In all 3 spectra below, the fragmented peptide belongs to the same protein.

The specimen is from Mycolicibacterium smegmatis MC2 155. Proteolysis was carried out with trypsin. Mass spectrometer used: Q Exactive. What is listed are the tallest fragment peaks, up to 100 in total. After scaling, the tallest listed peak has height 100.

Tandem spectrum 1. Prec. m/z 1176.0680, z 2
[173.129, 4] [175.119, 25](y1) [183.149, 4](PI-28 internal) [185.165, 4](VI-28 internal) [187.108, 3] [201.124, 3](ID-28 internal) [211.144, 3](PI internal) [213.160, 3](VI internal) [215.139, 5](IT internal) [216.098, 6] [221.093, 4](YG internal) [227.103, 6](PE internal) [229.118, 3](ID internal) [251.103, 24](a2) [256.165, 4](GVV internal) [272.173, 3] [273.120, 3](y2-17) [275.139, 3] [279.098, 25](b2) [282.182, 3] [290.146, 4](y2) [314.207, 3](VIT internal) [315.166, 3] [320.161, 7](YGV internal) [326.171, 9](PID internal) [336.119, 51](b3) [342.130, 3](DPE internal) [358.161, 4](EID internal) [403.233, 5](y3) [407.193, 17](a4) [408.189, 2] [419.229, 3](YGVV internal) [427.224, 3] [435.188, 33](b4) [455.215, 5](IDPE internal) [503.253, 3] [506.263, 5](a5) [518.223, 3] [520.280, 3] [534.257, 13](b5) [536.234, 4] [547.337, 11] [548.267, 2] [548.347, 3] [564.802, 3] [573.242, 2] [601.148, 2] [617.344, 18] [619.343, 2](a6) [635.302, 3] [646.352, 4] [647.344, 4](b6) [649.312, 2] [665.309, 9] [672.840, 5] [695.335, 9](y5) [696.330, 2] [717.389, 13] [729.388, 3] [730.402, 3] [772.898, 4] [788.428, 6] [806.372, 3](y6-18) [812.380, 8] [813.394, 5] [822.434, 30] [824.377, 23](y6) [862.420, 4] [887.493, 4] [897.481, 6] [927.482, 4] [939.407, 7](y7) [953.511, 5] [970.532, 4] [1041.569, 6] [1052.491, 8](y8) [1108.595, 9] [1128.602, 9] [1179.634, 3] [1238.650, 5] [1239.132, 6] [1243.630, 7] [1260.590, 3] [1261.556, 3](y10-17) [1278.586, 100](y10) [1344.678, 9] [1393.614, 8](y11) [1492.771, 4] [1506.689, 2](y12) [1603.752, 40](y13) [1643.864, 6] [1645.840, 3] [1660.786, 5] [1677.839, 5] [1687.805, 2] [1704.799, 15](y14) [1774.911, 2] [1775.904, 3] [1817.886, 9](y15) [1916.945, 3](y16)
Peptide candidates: {"DYGVVITPIDPEIDEYEIDR": "99%"}

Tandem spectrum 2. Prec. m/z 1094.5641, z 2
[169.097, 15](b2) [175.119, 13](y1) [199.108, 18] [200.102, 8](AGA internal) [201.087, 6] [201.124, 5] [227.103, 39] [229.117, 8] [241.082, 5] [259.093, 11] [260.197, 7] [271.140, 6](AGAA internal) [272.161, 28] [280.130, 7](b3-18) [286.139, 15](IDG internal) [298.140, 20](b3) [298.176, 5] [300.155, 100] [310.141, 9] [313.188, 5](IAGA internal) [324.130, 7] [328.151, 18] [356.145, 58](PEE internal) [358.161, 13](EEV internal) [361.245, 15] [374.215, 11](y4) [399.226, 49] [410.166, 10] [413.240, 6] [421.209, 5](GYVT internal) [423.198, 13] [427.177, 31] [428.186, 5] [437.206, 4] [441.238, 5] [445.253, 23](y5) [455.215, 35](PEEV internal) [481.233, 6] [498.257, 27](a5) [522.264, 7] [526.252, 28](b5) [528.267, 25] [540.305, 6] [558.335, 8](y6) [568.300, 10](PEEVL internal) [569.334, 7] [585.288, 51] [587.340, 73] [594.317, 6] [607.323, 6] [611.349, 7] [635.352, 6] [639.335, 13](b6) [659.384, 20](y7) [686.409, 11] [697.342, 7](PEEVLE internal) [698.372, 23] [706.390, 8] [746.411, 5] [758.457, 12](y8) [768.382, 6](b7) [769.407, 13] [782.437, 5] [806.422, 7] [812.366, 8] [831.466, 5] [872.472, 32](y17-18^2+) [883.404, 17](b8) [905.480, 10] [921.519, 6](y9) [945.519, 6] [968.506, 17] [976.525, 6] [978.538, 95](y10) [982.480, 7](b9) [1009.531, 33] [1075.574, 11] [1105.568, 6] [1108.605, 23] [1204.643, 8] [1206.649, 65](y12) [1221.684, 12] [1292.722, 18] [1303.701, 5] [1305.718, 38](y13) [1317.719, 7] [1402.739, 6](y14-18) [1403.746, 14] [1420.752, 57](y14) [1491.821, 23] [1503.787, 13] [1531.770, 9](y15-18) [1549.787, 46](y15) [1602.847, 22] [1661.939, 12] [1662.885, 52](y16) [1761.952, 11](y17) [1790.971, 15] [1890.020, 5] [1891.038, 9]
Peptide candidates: {"APEEVLEDVIDGYVTIAGAAR": "99%"}

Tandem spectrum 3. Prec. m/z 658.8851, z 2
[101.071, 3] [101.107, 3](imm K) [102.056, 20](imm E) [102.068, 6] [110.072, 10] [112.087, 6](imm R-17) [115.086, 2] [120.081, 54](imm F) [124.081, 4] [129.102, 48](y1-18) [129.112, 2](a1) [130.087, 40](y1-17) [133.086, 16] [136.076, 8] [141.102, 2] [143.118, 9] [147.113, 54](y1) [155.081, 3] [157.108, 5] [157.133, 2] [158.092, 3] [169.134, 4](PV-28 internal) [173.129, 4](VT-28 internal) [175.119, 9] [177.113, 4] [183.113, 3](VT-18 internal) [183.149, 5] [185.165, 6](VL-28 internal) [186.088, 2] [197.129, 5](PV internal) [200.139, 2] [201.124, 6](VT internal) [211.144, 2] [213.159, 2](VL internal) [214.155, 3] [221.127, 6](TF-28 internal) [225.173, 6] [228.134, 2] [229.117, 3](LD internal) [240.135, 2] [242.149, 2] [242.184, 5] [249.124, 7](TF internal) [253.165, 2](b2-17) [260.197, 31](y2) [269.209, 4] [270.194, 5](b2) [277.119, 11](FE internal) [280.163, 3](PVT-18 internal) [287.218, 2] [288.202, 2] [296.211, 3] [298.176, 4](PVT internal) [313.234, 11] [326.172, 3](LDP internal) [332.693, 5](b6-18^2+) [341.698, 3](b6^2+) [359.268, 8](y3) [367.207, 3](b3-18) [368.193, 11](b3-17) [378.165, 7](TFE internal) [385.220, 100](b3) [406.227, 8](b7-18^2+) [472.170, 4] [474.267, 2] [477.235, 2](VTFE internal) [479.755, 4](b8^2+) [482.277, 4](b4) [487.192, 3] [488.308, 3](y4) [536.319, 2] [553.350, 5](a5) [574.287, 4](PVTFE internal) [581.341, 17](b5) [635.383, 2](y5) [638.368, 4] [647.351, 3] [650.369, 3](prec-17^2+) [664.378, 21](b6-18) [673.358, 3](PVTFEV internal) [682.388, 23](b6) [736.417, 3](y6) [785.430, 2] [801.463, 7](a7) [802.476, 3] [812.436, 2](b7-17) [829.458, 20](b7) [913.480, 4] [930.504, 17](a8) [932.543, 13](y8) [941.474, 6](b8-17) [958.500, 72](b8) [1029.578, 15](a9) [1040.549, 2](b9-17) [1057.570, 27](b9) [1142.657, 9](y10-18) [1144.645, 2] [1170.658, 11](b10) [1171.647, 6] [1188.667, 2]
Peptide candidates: {"RLDPVTFEVLK": "99%"}

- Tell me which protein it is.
  N-methylhydantoinase (MSMEI_3878, I7GB01).

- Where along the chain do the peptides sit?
  RLDPVTFEVLK (10-20), APEEVLEDVIDGYVTIAGAAR (541-561), DYGVVITPIDPEIDEYEIDR (562-581).

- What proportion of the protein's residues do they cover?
  Covered: 52 of 656 residues = 8%.